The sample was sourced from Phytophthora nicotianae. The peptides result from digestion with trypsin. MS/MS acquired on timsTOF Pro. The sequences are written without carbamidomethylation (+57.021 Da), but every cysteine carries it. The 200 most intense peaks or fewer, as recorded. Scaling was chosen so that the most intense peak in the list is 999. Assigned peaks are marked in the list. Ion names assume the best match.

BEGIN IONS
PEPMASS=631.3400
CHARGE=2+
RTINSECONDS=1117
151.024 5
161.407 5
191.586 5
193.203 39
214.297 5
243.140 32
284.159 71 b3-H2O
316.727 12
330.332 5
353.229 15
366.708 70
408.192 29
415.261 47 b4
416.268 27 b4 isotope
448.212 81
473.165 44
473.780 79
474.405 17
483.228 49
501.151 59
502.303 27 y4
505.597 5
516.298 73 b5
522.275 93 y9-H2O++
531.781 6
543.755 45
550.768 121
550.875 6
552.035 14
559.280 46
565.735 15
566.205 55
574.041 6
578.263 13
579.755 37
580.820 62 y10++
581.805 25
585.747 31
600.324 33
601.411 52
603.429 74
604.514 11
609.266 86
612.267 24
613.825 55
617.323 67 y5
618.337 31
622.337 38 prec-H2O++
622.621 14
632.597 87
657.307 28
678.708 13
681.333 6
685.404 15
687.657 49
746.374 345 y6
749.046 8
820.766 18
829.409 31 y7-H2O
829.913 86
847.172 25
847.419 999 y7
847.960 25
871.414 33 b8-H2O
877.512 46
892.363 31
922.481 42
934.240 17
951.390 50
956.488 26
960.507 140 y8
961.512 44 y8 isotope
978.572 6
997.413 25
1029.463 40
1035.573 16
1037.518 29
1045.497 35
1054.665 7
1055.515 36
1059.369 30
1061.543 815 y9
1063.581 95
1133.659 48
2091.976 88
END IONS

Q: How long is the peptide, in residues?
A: The peptide has 11 residues.

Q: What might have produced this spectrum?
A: TVTITEN(deam)EVVR - 99%

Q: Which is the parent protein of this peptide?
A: Proteasome subunit beta (AM587_10004878, A0A0W8D518), residues 196 to 206; the same sequence is also encoded elsewhere (other genes: 1).

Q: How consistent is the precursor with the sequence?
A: The theoretical value, m/z 631.3353, yields a relative error of +7.4 ppm.

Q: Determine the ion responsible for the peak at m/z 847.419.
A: m/z 847.419 is y7: the last 7 residues (TENEVVR), charge 1+.